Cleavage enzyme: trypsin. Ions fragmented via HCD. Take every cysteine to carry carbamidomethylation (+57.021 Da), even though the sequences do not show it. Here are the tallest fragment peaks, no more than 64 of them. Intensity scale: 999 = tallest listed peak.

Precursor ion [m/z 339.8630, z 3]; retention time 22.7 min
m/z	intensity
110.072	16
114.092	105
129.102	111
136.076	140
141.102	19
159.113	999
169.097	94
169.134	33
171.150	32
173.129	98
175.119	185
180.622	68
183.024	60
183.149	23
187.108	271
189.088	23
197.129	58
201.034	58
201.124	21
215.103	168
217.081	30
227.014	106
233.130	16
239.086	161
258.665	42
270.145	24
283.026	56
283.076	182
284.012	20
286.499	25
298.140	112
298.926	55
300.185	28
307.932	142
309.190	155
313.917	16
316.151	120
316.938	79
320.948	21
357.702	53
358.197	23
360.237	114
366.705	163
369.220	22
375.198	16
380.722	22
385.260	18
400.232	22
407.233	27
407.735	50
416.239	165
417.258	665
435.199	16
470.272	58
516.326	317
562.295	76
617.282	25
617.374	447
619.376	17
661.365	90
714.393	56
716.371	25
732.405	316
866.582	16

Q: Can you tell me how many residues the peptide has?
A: A total of 10 residues.

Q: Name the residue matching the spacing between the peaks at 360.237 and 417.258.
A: Measured gap 57.021 versus residue mass 57.021: a match to glycine (G).

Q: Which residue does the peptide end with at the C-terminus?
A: It is arginine (R).

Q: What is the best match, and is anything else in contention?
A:
#1 SVVDTVGGKR	0.99

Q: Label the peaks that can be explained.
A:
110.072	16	?
114.092	105	?
129.102	111	?
136.076	140	?
141.102	19	?
159.113	999	a2
169.097	94	b2-18
169.134	33	?
171.150	32	?
173.129	98	int TV-28
175.119	185	y1
180.622	68	y3^2
183.024	60	?
183.149	23	?
187.108	271	b2
189.088	23	int DT-28
197.129	58	?
201.034	58	?
201.124	21	int TV
215.103	168	int VD
217.081	30	int DT
227.014	106	?
233.130	16	?
239.086	161	?
258.665	42	y5^2
270.145	24	?
283.026	56	?
283.076	182	?
284.012	20	?
286.499	25	?
298.140	112	int VDT-18
298.926	55	?
300.185	28	y6-18^2
307.932	142	?
309.190	155	y6^2
313.917	16	?
316.151	120	int VDT
316.938	79	?
320.948	21	?
357.702	53	y7-18^2
358.197	23	?
360.237	114	y3
366.705	163	y7^2
369.220	22	?
375.198	16	?
380.722	22	?
385.260	18	?
400.232	22	y4-17
407.233	27	y8-18^2
407.735	50	?
416.239	165	y8^2
417.258	665	y4
435.199	16	?
470.272	58	?
516.326	317	y5
562.295	76	?
617.282	25	?
617.374	447	y6
619.376	17	?
661.365	90	?
714.393	56	y7-18
716.371	25	?
732.405	316	y7
866.582	16	?